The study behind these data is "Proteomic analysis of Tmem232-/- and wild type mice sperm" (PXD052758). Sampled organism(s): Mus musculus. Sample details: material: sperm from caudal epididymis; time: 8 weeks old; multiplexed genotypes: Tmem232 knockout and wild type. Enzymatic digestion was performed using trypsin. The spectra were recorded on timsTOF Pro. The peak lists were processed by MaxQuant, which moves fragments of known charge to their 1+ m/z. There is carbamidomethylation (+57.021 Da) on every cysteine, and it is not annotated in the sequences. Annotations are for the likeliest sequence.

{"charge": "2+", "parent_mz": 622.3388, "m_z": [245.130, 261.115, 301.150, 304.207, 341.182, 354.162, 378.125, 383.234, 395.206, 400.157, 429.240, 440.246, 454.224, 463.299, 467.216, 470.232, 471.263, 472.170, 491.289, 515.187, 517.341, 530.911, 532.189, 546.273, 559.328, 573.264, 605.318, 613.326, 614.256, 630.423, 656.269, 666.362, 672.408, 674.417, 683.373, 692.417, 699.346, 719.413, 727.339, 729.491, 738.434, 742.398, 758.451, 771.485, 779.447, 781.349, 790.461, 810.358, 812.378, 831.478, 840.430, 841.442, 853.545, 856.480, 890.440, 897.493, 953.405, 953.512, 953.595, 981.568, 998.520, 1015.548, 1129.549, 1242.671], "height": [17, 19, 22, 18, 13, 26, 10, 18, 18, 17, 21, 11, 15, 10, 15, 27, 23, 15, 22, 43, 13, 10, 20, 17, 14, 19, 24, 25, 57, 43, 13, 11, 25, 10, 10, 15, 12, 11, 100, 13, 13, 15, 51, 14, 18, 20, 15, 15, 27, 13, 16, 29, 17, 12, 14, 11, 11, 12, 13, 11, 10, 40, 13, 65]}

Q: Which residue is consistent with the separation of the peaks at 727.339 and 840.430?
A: The difference is 113.091, which corresponds to leucine or isoleucine (L/I), residue mass 113.084.

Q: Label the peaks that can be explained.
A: y5 = 517.341, y6 = 630.423, y7 = 729.491, y9 = 981.568, y9++ = 491.289, b3 = 378.125, b4 = 515.187, b5 = 614.256, b6 = 727.339, b7 = 840.430, b8 = 953.512, a6 = 699.346, parent-H2O++ = 613.326, internal HVIL = 463.299

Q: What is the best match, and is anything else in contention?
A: DFDHVILLSGK
Confidence: confident, 99%
Lower-ranked matches: none in contention

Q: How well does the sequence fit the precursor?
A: The theoretical m/z is 622.3377, which gives an error of +1.8 ppm.

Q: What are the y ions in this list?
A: y5, y6, y7 and y9.

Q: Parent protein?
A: Disintegrin and metalloproteinase domain-containing protein 7 (Adam7, O35227), residues 284 to 294.

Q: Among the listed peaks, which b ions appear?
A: b3, b4, b5, b6, b7 and b8.